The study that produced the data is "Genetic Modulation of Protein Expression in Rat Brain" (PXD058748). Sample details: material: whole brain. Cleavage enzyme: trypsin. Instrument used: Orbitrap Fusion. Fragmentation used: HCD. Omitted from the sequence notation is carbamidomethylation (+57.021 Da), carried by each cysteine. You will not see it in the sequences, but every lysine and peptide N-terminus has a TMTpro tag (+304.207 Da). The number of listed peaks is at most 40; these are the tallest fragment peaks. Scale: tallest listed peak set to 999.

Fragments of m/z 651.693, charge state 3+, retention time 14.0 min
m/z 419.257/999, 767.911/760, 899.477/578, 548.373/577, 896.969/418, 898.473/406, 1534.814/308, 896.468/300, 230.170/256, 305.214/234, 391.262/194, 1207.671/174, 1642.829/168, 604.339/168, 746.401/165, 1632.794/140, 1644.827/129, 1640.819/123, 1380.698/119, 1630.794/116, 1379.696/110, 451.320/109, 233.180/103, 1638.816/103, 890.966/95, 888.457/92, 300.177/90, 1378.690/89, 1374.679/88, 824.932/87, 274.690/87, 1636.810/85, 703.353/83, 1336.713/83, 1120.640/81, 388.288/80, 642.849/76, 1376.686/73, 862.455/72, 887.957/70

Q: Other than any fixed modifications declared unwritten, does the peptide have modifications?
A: No, there is none to report.

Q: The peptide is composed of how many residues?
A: Residue count: 13.

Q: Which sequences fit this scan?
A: NPTESSGNTGRPK (99%)

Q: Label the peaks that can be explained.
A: 274.69 is y2^2; 305.21 is cleaved tag; 391.26 is a1; 419.26 is b1; 451.32 is y1; 548.37 is y2; 604.34 is y9^2; 703.35 is b11^2; 746.40 is b4; 767.91 is y12^2; 1120.64 is y8; 1207.67 is y9; 1336.71 is y10; 1534.81 is y12

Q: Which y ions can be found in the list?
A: y1, y2, y8, y9, y10 and y12.